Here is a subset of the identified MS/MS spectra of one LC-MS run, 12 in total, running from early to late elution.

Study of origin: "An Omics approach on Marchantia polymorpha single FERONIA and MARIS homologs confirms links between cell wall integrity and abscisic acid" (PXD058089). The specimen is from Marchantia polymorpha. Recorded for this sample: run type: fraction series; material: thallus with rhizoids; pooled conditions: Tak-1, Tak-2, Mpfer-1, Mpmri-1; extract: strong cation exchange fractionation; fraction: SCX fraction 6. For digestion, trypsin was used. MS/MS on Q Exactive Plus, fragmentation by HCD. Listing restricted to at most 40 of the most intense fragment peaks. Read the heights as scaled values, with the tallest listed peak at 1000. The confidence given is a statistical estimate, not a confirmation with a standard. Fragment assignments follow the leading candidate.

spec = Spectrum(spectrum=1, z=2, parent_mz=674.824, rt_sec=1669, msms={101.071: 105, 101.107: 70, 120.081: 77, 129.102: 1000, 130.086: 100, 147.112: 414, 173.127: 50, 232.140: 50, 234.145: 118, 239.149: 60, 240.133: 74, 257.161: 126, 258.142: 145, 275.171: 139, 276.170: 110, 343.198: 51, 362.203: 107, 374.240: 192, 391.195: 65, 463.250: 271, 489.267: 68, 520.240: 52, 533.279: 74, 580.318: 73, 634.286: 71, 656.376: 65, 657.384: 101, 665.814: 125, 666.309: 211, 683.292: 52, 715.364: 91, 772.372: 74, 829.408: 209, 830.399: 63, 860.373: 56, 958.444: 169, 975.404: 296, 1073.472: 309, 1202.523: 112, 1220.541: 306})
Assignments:
- Imm-Q, 101.071
- a1, 101.107
- Imm-F, 120.081
- y1-H2O, 129.102
- y1-NH3, 130.086
- y1, 147.112
- y2-H2O, 257.161
- y2-NH3, 258.142
- y2, 275.171
- b2, 276.170
- y3, 374.240
- b3, 391.195
- y4, 489.267
- b4, 520.240
- b6, 634.286
- precursor-H2O 2+, 665.814
- precursor-NH3 2+, 666.309
- y6, 715.364
- y7, 772.372
- y8, 829.408
- b8, 860.373
- y9, 958.444
- b9, 975.404
- y10, 1073.472
- b11, 1202.523
- y11, 1220.541
Candidate sequences:
* KFDEGGPEDVQK (firm, 99%)
Modified residues: none; Backbone bonds with an ion: 10 of 11

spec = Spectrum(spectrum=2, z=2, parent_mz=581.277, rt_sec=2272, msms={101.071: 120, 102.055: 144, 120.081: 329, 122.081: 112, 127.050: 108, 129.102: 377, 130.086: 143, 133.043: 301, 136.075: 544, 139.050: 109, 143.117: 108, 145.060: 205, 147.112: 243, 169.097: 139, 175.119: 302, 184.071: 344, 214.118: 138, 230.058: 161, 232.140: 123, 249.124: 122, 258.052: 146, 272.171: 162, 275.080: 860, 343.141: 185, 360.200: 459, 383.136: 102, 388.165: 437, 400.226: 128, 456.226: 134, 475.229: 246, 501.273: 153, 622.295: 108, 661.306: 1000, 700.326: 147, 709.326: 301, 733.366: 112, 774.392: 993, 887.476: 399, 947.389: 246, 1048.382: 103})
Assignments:
- Imm-Q, 101.071
- a1, 133.043
- y1, 175.119
- b2-NH3, 258.052
- y2, 272.171
- b2, 275.080
- b3, 388.165
- y3, 400.226
- y4, 501.273
- y5, 661.306
- y6, 774.392
- y7, 887.476
Candidate sequences:
* C[+57.0215]NIIC[+57.0215]TQPR (firm, 99%)
Modified residues: carbamidomethylation on C1 and carbamidomethylation on C5; Backbone bonds with an ion: 7 of 8

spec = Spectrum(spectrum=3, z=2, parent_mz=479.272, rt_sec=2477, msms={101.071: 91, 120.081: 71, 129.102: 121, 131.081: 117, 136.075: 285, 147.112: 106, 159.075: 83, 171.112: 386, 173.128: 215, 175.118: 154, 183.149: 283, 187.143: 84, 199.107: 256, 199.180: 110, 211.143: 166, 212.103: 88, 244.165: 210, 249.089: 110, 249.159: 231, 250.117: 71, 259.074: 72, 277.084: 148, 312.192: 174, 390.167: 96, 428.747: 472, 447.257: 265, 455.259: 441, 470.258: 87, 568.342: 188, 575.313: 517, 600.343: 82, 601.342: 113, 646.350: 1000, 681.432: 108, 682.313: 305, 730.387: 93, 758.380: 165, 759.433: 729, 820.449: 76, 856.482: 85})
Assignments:
- a2, 171.112
- y1, 175.118
- internal PL-CO, 183.149
- b2, 199.107
- internal PL, 211.143
- b3, 312.192
- y8 2+, 428.747
- y5, 575.313
- y6, 646.350
- y7, 759.433
- y8, 856.482
Candidate sequences:
* TPLAGETLR (firm, 99%)
Modified residues: none; Backbone bonds with an ion: 5 of 8

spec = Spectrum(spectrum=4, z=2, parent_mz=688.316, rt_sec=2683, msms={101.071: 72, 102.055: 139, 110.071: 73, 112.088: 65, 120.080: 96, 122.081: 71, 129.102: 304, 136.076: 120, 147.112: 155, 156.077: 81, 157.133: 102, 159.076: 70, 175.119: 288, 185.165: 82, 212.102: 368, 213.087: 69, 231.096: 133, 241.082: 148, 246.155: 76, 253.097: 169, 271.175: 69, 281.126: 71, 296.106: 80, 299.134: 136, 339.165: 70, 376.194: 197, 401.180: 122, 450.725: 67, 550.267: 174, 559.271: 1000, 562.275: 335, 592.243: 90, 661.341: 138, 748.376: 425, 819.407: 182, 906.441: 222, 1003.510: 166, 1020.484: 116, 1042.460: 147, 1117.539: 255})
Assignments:
- a1, 102.055
- Imm-R-NH3, 112.088
- internal SA, 159.076
- y1, 175.119
- internal PN, 212.102
- a2, 231.096
- b2-H2O, 241.082
- internal PNS-H2O, 281.126
- internal PNS, 299.134
- y3, 376.194
- y10-H2O 2+, 550.267
- y10 2+, 559.271
- y4, 562.275
- y5, 661.341
- y6, 748.376
- y7, 819.407
- y8, 906.441
- y9, 1020.484
- y10, 1117.539
Candidate sequences:
* EEPNSASVWSNR (firm, 99%)
Modified residues: none; Backbone bonds with an ion: 9 of 11

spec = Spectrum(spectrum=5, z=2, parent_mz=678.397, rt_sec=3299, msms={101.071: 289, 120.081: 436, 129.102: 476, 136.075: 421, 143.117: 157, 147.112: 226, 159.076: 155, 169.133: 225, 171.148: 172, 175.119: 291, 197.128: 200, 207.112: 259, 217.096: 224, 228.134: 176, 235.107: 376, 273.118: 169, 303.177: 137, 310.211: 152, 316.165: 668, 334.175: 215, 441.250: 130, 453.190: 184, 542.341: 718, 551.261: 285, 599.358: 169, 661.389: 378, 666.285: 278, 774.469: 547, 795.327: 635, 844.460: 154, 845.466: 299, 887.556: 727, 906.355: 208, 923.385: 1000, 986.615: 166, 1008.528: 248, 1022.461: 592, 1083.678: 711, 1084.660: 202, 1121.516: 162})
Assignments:
- y1-H2O, 129.102
- y1, 147.112
- b2, 159.076
- b3, 273.118
- internal PVL, 310.211
- y10 2+, 542.341
- y11 2+, 599.358
- y6, 661.389
- y7, 774.469
- y8, 887.556
- y9, 986.615
- y10, 1083.678
Candidate sequences:
* ASNPVLLSADIKK (firm, 99%)
Modified residues: none; Backbone bonds with an ion: 7 of 12

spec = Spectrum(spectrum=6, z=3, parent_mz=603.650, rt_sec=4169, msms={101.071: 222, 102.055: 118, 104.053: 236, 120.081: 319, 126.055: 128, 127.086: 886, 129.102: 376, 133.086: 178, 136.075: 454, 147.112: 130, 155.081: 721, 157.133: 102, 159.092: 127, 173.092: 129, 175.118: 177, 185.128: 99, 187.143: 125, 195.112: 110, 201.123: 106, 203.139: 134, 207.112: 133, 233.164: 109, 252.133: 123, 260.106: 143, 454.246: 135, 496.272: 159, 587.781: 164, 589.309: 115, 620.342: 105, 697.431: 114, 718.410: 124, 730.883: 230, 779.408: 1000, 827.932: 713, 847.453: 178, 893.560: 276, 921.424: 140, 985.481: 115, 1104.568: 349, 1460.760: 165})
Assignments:
- Imm-Q, 101.071
- Imm-E, 102.055
- Imm-M, 104.053
- Imm-F, 120.081
- a2, 127.086
- b2, 155.081
- y1, 175.118
- internal PP, 195.112
- internal TV, 201.123
- b3, 252.133
- internal PPMK, 454.246
- y12 2+, 730.883
- y13 2+, 779.408
- y14 2+, 827.932
- y9, 1104.568
- y12, 1460.760
Candidate sequences:
* GPPPPMKPIQDETVFR (good, 90%)
Modified residues: none; Backbone bonds with an ion: 5 of 15

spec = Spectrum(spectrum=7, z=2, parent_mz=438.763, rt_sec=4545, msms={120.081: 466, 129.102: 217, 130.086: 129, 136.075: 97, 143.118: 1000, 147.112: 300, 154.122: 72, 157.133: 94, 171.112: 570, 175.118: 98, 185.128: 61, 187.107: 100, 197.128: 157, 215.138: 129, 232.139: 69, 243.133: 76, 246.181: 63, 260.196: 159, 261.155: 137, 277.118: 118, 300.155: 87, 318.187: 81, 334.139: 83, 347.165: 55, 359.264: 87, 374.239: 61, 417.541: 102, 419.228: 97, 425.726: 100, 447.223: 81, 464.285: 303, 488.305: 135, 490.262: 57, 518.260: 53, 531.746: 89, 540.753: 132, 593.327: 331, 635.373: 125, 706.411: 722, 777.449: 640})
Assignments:
- Imm-F, 120.081
- y1-H2O, 129.102
- y1-NH3, 130.086
- a2, 143.118
- y1, 147.112
- internal AL-CO, 157.133
- b2, 171.112
- internal AL, 185.128
- internal LE-CO, 215.138
- internal LE, 243.133
- y2, 260.196
- internal LEG, 300.155
- internal EGF, 334.139
- internal LEGF, 447.223
- y4, 464.285
- y5, 593.327
- y6, 706.411
- y7, 777.449
Candidate sequences:
* VALEGFLK (firm, 99%)
Modified residues: none; Backbone bonds with an ion: 6 of 7

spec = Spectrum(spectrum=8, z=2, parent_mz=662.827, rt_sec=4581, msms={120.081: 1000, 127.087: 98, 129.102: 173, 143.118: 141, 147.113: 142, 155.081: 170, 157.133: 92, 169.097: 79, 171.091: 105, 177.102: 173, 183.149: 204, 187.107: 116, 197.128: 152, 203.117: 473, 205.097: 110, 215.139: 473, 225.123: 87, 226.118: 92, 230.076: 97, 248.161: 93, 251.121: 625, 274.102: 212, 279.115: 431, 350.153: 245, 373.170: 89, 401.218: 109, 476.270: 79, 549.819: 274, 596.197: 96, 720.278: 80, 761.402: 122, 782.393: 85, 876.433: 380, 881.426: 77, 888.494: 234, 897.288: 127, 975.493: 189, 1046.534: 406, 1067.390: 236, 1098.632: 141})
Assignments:
- Imm-F, 120.081
- y1-H2O, 129.102
- y1, 147.113
- y2, 248.161
- a2, 251.121
- b2, 279.115
- b3, 350.153
- y4, 476.270
- y7, 761.402
- y8, 876.433
- y9, 975.493
- y10, 1046.534
Candidate sequences:
* FMAVDAVDEVTK (firm, 99%)
Modified residues: none; Backbone bonds with an ion: 7 of 11

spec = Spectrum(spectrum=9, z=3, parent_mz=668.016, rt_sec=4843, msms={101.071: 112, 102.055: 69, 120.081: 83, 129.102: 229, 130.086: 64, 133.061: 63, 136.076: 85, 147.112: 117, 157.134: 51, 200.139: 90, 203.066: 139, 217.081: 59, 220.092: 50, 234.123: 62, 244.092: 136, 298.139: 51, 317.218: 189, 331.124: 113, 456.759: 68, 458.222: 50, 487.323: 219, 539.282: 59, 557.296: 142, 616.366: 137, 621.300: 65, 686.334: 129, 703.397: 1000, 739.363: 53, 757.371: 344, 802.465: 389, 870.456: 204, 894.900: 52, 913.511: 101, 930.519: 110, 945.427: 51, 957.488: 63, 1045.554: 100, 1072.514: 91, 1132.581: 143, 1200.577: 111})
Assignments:
- Imm-Q, 101.071
- Imm-E, 102.055
- y1-H2O, 129.102
- y1-NH3, 130.086
- y1, 147.112
- b2, 200.139
- internal SD, 203.066
- internal SE, 217.081
- internal DQ, 244.092
- y3, 317.218
- internal SDQ, 331.124
- y9-H2O 2+, 456.759
- b4, 458.222
- y5, 487.323
- b5-H2O, 539.282
- b5, 557.296
- y6, 616.366
- b6, 686.334
- y7, 703.397
- b7-H2O, 739.363
- b7, 757.371
- y8, 802.465
- b8, 870.456
- y9, 930.519
- b9, 957.488
- y10, 1045.554
- b10, 1072.514
- y11, 1132.581
- b11, 1200.577
Candidate sequences:
* AKEEVEALSDQVSEGLGLK (firm, 99%)
Modified residues: none; Backbone bonds with an ion: 14 of 18

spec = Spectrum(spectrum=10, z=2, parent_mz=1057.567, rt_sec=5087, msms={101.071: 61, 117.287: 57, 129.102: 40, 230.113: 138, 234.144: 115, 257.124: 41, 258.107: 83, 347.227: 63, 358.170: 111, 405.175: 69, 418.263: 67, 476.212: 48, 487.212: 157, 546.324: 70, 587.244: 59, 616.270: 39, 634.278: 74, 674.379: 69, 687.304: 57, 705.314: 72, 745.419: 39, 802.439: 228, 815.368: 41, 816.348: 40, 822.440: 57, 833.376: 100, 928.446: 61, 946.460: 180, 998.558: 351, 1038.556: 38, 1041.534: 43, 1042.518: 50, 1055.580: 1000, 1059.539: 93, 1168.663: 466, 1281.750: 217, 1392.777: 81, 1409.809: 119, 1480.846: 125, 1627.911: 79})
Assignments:
- Imm-Q, 101.071
- y1-H2O, 129.102
- b2, 230.113
- y2, 234.144
- internal QQ, 257.124
- internal QE, 258.107
- y3, 347.227
- b3, 358.170
- internal QEF, 405.175
- y4, 418.263
- internal QEFA, 476.212
- b4, 487.212
- y5, 546.324
- b5-H2O, 616.270
- b5, 634.278
- y6, 674.379
- b6-H2O, 687.304
- b6, 705.314
- y7, 745.419
- y8, 802.439
- b7-H2O, 815.368
- b7-NH3, 816.348
- b7, 833.376
- b8-H2O, 928.446
- b8, 946.460
- y10, 998.558
- y11-NH3, 1038.556
- b9-H2O, 1041.534
- b9-NH3, 1042.518
- y11, 1055.580
- b9, 1059.539
- y12, 1168.663
- y13, 1281.750
- y14-NH3, 1392.777
- y14, 1409.809
- y15, 1480.846
- y16, 1627.911
Candidate sequences:
* TQQEFAQLLGPVGAQQALSK (firm, 99%)
Modified residues: none; Backbone bonds with an ion: 16 of 19

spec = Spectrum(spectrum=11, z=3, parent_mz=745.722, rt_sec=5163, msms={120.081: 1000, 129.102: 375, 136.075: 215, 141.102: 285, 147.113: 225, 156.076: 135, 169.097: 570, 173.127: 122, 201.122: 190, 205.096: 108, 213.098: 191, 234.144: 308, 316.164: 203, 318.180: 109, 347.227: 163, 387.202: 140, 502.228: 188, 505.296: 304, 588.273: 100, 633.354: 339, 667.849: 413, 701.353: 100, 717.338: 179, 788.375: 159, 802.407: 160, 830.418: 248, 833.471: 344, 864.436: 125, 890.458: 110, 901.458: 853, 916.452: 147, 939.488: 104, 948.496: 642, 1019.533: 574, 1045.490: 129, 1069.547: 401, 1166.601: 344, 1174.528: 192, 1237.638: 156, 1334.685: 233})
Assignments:
- Imm-F, 120.081
- y1-H2O, 129.102
- internal AP-CO, 141.102
- y1, 147.113
- internal AP, 169.097
- y4-NH3 2+, 201.122
- y2, 234.144
- internal PAF, 316.164
- y3, 347.227
- internal APAF, 387.202
- internal PAFAD, 502.228
- y5, 505.296
- y6, 633.354
- y13 2+, 667.849
- b7, 717.338
- b8, 830.418
- y8, 833.471
- b9, 901.458
- y9, 948.496
- y10, 1019.533
- b11, 1069.547
- y11, 1166.601
- y12, 1237.638
- y13, 1334.685
Candidate sequences:
* IKADDSSLAPAFADSLQSALSK (firm, 99%)
Modified residues: none; Backbone bonds with an ion: 13 of 21

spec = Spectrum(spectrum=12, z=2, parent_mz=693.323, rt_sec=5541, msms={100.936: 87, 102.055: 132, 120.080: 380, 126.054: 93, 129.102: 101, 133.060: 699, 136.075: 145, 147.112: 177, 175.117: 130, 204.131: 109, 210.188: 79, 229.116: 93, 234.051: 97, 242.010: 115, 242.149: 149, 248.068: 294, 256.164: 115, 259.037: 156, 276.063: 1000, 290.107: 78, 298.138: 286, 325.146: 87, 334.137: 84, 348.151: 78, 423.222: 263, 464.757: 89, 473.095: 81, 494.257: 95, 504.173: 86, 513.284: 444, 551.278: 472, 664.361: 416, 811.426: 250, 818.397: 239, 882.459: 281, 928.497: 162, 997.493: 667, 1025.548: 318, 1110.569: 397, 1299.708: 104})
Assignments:
- Imm-E, 102.055
- Imm-F, 120.080
- y1-H2O, 129.102
- y1, 147.112
- internal ID, 229.116
- internal IGA, 242.149
- a2, 248.068
- b2, 276.063
- internal DAF, 334.137
- internal AFE, 348.151
- y3, 423.222
- y4, 494.257
- b4, 504.173
- y5, 551.278
- y6, 664.361
- y7, 811.426
- y8, 882.459
- y9, 997.493
- y10, 1110.569
Candidate sequences:
* DC[+57.0215]IDAFIGAFEK (firm, 99%)
Modified residues: carbamidomethylation on C2; Backbone bonds with an ion: 9 of 11